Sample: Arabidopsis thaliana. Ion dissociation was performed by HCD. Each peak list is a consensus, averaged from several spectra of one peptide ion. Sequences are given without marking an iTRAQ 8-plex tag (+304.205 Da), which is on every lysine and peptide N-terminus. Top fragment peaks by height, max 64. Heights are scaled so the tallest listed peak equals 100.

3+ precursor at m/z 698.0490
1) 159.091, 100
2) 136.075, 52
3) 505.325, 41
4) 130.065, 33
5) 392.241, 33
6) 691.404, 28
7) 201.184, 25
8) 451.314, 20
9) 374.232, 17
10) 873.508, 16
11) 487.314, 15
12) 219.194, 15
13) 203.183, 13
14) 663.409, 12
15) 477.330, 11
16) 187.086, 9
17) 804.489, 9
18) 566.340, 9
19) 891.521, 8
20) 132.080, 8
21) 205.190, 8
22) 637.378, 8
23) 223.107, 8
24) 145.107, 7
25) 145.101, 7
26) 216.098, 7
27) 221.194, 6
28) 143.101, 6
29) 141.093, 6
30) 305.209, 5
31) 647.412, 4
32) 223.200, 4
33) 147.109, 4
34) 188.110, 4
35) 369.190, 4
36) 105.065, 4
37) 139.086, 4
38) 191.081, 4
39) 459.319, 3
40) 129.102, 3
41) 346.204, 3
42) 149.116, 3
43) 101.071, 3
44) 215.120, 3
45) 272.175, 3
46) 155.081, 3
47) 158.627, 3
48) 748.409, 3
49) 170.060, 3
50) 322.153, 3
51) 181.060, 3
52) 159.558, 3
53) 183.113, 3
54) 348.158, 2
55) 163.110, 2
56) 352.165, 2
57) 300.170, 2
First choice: SIWISYWSQADK
Assignment confidence: 0.99
Modified residues: only the fixed ones; Molecular formula: C84[13C]14H146N22[15N]2O26; Intensity explained: 61%
Assignments: 101.071 = imm(Q); 136.075 = imm(Y); 159.091 = imm(W); 216.098 = int SQ; 272.175 = int IW-CO; 300.170 = int IW; 305.209 = whole tag; 392.241 = b1+; 451.314 = y1+; 477.330 = a2+; 487.314 = b2-H2O+; 505.325 = b2+; 566.340 = y2+; 637.378 = y3+; 663.409 = a3+; 691.404 = b3+; 748.409 = y4-NH3+; 804.489 = b4+; 873.508 = b5-H2O+; 891.521 = b5+